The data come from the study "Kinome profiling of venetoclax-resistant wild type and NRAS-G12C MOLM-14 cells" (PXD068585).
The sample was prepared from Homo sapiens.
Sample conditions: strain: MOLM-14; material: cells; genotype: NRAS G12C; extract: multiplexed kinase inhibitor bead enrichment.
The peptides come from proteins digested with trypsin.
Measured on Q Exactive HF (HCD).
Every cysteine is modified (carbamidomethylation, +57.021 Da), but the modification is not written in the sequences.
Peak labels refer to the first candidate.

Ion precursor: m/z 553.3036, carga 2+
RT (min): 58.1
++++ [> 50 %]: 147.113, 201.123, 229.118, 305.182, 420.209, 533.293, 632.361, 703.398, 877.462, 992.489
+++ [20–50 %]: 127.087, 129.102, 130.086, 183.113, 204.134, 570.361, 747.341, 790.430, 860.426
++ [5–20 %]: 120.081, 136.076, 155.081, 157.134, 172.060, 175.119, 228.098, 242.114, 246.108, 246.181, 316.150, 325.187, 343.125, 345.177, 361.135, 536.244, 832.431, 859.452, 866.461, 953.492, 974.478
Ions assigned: y1 = 147.113, y2 = 246.181, y5 = 570.361, b1 = 172.060, b4 = 536.244, b6 = 747.341, b7 = 860.426, y1-H2O = 129.102, y1-NH3 = 130.086, a7 = 832.431
Proposed peptides: {"(ac)-ELNHPNIVK": 0.80}
Precursor neutral mass: 1104.593 Da